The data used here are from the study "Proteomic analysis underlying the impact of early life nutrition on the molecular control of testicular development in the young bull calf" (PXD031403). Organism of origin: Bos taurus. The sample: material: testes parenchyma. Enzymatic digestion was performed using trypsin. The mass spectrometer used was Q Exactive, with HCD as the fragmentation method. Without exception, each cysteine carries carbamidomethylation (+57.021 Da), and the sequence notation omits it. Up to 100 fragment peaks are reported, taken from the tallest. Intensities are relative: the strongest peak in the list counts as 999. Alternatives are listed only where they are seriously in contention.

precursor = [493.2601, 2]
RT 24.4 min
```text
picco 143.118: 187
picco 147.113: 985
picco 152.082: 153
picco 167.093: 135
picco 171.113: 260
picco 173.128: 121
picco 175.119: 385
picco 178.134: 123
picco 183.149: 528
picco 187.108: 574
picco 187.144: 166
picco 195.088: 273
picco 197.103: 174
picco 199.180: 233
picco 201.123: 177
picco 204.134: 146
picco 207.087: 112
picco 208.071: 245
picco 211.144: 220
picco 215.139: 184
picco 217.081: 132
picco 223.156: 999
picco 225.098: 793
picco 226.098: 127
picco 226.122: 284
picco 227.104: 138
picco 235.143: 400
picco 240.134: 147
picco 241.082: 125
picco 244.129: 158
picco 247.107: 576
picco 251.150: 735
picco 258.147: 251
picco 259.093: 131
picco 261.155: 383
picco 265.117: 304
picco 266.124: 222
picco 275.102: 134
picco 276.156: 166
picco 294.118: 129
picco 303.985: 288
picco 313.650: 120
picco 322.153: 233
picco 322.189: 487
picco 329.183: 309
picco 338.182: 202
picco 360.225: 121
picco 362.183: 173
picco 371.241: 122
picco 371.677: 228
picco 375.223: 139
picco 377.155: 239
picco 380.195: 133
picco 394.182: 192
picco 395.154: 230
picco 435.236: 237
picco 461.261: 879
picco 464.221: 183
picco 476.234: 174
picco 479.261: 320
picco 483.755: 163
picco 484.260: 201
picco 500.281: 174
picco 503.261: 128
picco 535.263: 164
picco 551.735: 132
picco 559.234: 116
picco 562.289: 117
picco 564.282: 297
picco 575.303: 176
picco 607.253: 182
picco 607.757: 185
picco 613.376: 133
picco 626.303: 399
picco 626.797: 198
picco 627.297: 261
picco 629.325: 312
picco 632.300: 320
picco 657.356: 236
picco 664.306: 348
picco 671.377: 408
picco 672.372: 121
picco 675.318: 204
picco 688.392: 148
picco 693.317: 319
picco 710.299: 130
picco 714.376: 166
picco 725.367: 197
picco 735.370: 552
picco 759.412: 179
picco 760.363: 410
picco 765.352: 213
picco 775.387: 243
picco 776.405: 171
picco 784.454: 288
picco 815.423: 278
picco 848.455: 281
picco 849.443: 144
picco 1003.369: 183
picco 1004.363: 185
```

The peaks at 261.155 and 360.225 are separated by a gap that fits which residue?
The residue matching the gap of 99.070 is valine (V), residue mass 99.068.

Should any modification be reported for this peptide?
The answer is yes: oxidation on M5.

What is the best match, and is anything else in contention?
HIEVM[+15.9949]VNK - high

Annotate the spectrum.
223.16 [a2]; 147.11 [y1]; 461.26 [precursor-CH4SO++]; 251.15 [b2]; 735.37 [y6]; 671.38 [y6-CH4SO]; 626.30 [b5]; 261.16 [y2]; 479.26 [b4]; 784.45 [y7-CH4SO]; 848.46 [y7]; 484.26 [precursor-H2O++]; 725.37 [b6]; 362.18 [b3-H2O]; 244.13 [y2-NH3]; 240.13 [b4++]; 380.20 [b3]; 360.23 [y3]; 313.65 [b5++]

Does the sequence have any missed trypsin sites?
There are none.

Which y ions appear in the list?
y1, y2, y3, y6 and y7.

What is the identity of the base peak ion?
It is a2 at m/z 223.156: the first 2 residues (HI), charge 1+, minus CO.